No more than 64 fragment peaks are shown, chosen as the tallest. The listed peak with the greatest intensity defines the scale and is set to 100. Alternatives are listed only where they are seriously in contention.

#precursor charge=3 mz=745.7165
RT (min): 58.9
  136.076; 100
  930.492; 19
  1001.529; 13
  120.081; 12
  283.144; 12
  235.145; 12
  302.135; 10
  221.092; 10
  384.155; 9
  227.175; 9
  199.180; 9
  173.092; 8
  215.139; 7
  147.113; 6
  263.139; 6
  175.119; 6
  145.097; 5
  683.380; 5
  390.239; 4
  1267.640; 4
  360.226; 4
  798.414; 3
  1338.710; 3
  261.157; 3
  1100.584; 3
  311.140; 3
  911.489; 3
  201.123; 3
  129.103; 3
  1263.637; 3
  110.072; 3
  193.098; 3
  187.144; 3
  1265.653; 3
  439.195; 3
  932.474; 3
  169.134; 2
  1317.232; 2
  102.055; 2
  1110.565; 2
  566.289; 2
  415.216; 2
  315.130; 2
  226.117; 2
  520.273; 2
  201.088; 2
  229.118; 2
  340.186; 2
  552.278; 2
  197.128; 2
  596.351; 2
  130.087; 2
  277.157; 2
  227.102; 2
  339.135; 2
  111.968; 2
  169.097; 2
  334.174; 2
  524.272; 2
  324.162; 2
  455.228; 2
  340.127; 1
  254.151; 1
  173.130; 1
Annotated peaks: y1 +K = 147.11, y2 +N = 261.16, y3 +V = 360.23, y5 +HV = 596.35, y6 +S = 683.38, y7 +D = 798.41, y8 +I = 911.49, y11 +NEI = 1267.64, y12 +A = 1338.71, b2 +YG = 221.09, b3 +Y = 384.16, y1-H2O = 129.10, y1-NH3 = 130.09, a2 = 193.10, int(TA-CO) = 145.10, int(TA) = 173.09, int(VT-CO) = 173.13, int(II-CO) = 199.18, int(AE) = 201.09, int(VT) = 201.12, int(II) = 227.18, int(ID) = 229.12, int(YV-CO) = 235.15, int(YV) = 263.14, int(TAE) = 302.14, int(ANE) = 315.13, int(DSH) = 340.13, int(TAEI) = 415.22, int(DSHV) = 439.20, imm(E) = 102.06, imm(H) = 110.07, imm(Y) = 136.08
Best candidate: YGYVTAEIANEIIDSHVVNK
Probability correct: 99%
Chemical formula: C100H155N25O33
Error: +2.6 ppm
Share of listed intensity explained: 66%
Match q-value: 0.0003
From protein: Ferredoxin-like protein (TPE_0917, S5ZZ15)
Position in protein: 94-113
Observed mass: 2234.128 Da

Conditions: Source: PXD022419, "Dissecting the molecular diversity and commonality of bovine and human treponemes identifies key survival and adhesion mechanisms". Experimental condition: organism: Treponema pedis; material: cell pellet. The protease here was trypsin. Spectrometer: Q Exactive.